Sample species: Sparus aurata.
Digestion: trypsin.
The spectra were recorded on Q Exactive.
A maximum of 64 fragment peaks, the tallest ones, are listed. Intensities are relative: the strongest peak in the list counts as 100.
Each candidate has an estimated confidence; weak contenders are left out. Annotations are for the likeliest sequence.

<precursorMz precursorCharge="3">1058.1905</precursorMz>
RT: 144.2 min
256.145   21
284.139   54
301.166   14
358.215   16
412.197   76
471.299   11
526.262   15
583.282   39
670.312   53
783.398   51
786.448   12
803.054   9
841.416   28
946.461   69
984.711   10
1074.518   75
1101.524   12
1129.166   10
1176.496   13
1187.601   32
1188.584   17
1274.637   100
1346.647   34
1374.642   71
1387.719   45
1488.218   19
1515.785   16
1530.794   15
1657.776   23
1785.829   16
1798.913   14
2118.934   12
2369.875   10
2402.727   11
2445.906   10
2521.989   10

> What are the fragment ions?
- y4, 526.262
- y5, 583.282
- y6, 670.312
- y7, 783.398
- y8, 946.461
- y9, 1074.518
- y10, 1187.601
- y11, 1274.637
- y12, 1387.719
- y13, 1515.785
- y15, 1798.913
- b8, 841.416
- b10, 1101.524
- b12, 1374.642
- b14, 1657.776
- b15, 1785.829
- a12, 1346.647
- internal WP-CO, 256.145
- internal WP, 284.139
- internal PWQ, 412.197

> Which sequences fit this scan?
#1 VVNGEDARPYSWPWQISLQYLSGSTYR (99%)

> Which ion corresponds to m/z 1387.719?
For m/z 1387.719, the assignment is y12: the last 12 residues (ISLQYLSGSTYR), charge 1+.

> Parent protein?
Proproteinase E-like (LOC115591486, A0A671WL09), residues 29 to 55.

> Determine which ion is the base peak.
m/z: 1274.637 | Ion: y11 | Description: the last 11 residues (SLQYLSGSTYR), charge 1+

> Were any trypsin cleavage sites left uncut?
Count: 0.